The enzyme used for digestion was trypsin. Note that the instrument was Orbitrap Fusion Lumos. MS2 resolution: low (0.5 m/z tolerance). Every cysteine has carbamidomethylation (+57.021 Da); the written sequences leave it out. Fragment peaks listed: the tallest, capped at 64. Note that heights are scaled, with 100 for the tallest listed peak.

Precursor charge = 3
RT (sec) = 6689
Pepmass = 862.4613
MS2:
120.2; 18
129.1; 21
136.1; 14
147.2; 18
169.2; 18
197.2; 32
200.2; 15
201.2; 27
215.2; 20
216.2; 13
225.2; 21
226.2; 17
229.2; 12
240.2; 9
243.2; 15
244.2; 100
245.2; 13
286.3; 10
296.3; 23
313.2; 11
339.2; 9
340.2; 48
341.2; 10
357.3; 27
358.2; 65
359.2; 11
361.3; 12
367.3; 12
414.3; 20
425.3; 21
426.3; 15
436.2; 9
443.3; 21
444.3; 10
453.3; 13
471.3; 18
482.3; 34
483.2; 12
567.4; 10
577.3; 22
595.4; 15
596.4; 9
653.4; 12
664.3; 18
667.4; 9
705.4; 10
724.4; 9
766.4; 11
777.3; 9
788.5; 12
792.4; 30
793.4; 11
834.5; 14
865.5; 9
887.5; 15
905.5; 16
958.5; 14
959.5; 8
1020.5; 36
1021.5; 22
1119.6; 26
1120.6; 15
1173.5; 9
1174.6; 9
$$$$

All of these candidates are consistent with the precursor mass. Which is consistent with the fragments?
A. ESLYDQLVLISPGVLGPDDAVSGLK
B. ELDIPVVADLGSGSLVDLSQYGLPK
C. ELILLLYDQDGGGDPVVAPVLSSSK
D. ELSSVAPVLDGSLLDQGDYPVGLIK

Candidate B.

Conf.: 99%
Annotation:
- y1 +K, 147.2
- y2 +P, 244.2
- y3 +L, 357.3
- y4 +G, 414.3
- y5 +Y, 577.3
- y6 +Q, 705.4
- y7 +S, 792.4
- y8 +L, 905.5
- y9 +D, 1020.5
- y10 +V, 1119.6
- b2 +EL, 243.2
- b3 +D, 358.2
- b4 +I, 471.3
- b6 +PV, 667.4
- b7 +V, 766.4
- y1-H2O, 129.1
- y8-H2O, 887.5
- b2-H2O, 225.2
- a2, 215.2
- a4, 443.3
- b3-H2O or y3-NH3, 340.2
- b4-H2O or y8^2, 453.3
- Imm-Y, 136.1
- b3 iso1, 359.2
- y7 iso1, 793.4
- y9 iso1, 1021.5
- y10 iso1, 1120.6